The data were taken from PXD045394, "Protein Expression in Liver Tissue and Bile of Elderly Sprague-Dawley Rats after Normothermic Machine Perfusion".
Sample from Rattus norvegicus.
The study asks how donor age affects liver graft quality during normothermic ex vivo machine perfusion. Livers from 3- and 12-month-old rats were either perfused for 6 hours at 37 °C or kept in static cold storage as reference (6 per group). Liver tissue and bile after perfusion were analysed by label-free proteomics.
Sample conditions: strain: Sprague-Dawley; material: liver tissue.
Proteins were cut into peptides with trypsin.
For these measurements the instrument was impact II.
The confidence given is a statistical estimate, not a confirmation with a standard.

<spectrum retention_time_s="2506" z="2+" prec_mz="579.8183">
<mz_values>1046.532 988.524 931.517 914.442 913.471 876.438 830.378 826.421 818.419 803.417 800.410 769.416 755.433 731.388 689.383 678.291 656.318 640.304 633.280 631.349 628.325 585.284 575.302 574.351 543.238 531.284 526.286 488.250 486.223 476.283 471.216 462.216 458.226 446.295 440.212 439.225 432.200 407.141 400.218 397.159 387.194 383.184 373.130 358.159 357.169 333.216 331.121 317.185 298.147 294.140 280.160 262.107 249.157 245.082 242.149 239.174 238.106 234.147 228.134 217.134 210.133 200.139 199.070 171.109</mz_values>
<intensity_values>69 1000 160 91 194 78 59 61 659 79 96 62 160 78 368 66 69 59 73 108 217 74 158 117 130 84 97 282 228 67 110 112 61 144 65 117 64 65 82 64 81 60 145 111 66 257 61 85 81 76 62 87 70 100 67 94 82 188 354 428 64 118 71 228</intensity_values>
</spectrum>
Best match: AVGLEDQIVSK - 99%
Formula: C50H87N13O18; Monoisotopic mass: 1157.6292 Da; Precursor mass error: -6.2 ppm; Matched intensity: 42%; Backbone bonds with an ion: 8 of 10; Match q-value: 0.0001; Source protein: Kynurenine 3-monooxygenase (Kmo, O88867); Location: 68-78; Order not shown by the fragments: A1-V2, S10-K11
What each peak is:
200.139 a(3)
228.134 b(3)
234.147 y(2)
242.149 internal QI
333.216 y(3)
358.159 internal LED
446.295 y(4)
574.351 y(5)
585.284 b(6)
689.383 y(6)
800.410 y(7)-H2O
818.419 y(7)
826.421 b(8)
931.517 y(8)
988.524 y(9)